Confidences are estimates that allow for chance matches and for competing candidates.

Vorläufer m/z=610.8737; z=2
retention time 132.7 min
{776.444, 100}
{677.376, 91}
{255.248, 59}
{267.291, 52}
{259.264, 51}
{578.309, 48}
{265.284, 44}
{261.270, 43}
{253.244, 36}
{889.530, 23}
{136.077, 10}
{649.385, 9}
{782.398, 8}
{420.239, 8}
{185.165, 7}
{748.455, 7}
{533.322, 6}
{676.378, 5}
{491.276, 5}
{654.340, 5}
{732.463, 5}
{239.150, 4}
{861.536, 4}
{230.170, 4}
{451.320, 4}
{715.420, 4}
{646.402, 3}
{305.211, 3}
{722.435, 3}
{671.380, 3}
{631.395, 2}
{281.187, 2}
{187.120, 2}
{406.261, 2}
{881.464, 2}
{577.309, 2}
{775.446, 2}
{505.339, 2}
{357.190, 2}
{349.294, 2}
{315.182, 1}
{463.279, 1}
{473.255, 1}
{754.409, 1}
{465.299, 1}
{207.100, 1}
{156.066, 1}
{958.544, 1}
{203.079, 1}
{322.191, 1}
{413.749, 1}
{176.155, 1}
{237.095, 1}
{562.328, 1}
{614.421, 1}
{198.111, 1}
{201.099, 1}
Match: [TMTpro]-TGDVVIVLT (good, 95%)
Explained intensity: 42%
Bond coverage: 6 of 8
Termini: one end was not made by the enzyme
Stretches of unproven order: V7-T9
Labelled peaks: tag ion (305.211) | b1 (406.261) | b2 (463.279) | b3 (578.309) | a4 (649.385) | b4 (677.376) | a5 (748.455) | b5 (776.444) | a6 (861.536) | b6 (889.530)

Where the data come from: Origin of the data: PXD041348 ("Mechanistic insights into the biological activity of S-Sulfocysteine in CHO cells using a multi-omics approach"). organism=Cricetulus griseus. Conditions of this sample: run type: fraction series; strain: CHO-K1 GS; material: cells; extract: tryptic peptides, high pH reversed-phase fraction; fraction: fraction 2. Proteolytic enzyme: trypsin. Mass spectrometer used: timsTOF Pro.